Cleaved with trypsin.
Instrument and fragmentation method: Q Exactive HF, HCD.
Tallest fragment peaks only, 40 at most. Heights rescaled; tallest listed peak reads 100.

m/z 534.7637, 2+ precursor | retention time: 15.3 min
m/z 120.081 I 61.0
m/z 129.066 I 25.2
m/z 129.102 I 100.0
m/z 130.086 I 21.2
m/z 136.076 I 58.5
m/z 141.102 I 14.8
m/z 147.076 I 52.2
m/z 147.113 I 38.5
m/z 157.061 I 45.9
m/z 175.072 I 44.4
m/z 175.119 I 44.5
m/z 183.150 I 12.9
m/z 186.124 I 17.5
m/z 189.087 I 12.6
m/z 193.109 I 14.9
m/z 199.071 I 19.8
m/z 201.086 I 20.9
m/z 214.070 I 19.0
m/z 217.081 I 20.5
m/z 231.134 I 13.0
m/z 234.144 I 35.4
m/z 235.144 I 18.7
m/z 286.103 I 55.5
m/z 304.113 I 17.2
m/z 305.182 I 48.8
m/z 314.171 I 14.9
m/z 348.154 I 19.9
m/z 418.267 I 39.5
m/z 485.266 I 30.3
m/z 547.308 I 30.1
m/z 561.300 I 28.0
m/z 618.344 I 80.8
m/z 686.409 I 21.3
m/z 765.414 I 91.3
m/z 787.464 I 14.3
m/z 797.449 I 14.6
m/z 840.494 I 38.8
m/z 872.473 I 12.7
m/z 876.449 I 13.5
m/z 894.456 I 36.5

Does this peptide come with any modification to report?
The answer is no.

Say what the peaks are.
147.11 y(1) +K | 234.14 y(2) +S | 305.18 y(3) +A | 418.27 y(4) +I | 547.31 y(5) +E | 618.34 y(6) +A | 765.41 y(7) +F | 894.46 y(8) +E | 175.07 b(2) +SS | 304.11 b(3) +E | 129.10 y(1)-H2O | 130.09 y(1)-NH3 | 876.45 y(8)-H2O | 157.06 b(2)-H2O | 286.10 b(3)-H2O | 147.08 a(2) | 189.09 int SE-CO | 199.07 int SE-H2O | 201.09 int AE | 217.08 int SE | 314.17 int AEI | 348.15 int EFA | 120.08 immonium F

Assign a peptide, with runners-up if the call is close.
SSEFAEIASK
Assignment confidence: firm

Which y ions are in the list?
y1, y2, y3, y4, y5, y6, y7 and y8.

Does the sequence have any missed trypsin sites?
Missed cleavages: none.